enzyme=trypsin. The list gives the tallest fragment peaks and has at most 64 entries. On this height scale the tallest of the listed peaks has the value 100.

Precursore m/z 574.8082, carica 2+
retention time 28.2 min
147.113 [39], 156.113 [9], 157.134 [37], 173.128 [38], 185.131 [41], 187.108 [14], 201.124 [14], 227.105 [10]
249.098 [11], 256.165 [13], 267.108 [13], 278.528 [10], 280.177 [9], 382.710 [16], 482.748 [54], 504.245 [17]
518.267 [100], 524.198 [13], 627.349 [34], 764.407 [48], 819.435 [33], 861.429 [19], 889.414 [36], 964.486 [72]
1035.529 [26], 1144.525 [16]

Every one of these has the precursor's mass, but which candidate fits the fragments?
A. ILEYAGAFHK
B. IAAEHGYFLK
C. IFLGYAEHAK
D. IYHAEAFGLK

B.

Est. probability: 99%
Fragment ions:
y1: 147.11
y5: 627.35
y6: 764.41
y6++: 382.71
y8: 964.49
y8++: 482.75
y9: 1035.53
y9++: 518.27
b2: 185.13
b3: 256.17
b8: 889.41
a2: 157.13
a8: 861.43
internal-EH-H2O: 249.10
internal-EH: 267.11